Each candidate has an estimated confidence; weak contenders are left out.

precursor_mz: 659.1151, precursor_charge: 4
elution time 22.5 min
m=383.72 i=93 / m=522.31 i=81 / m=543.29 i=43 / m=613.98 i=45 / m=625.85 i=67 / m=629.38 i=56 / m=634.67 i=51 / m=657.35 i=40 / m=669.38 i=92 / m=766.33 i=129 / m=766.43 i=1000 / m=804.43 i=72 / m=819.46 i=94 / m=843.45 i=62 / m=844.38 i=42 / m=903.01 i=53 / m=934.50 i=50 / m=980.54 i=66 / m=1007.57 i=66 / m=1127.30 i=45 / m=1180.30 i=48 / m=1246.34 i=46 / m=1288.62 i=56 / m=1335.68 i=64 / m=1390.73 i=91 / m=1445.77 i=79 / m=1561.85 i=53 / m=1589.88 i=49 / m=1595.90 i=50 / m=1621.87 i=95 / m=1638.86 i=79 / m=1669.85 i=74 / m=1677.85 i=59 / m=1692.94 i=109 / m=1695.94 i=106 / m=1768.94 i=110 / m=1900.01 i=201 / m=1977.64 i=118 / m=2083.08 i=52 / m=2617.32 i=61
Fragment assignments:
522.31 y4+
669.38 y5+
766.43 y6+
383.72 y6++
543.29 b5+
819.46 b15++
1768.94 b16+
934.50 b17++
980.54 y17-NH3++
Peptide call: FPGQLNADLRKLAVNMVPFPRLH, probability 0.90
Modifications: none
Monoisotopic mass: 2632.4424 Da
Cleavages seen: 6 of 22
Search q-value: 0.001
Precursor neutral mass: 2632.431 Da

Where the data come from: Species: Mus musculus. The peptides were measured without protease digestion. Tandem mass spectra were obtained on timsTOF Pro.